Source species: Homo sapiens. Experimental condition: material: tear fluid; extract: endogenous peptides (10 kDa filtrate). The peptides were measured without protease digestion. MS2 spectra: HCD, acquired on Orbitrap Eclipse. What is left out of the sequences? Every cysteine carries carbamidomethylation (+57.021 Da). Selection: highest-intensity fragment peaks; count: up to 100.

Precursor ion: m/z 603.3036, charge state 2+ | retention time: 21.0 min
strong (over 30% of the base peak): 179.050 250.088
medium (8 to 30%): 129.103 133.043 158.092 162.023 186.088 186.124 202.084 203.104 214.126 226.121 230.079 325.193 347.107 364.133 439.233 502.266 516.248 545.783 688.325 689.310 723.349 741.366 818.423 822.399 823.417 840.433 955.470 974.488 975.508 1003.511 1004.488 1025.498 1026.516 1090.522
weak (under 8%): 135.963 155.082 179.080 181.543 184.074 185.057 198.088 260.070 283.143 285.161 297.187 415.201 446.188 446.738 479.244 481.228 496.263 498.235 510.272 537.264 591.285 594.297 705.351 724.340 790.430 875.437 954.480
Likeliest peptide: GRPQGPPQGQSP
Probability correct: 0.99
Mods: none | Chemical formula: C50H80N18O17 | Matched intensity: 27% | From protein: Salivary acidic proline-rich phosphoprotein 1/2 (PRH1, P02810)
Peak identities: [(203.104, "y2 +SP"), (516.248, "y5 +QGQ"), (214.126, "b2 +GR"), (439.233, "b4 +PQ"), (496.263, "b5 +G"), (818.423, "b8 +PPQ"), (875.437, "b9 +G"), (1003.511, "b10 +Q"), (502.266, "b10^2"), (1090.522, "b11 +S"), (545.783, "b11^2"), (498.235, "y5-18"), (974.488, "y10-18"), (479.244, "b5-17"), (537.264, "b11-17^2"), (790.430, "a8"), (975.508, "a10"), (594.297, "p-18^2"), (283.143, "int(PQG)")]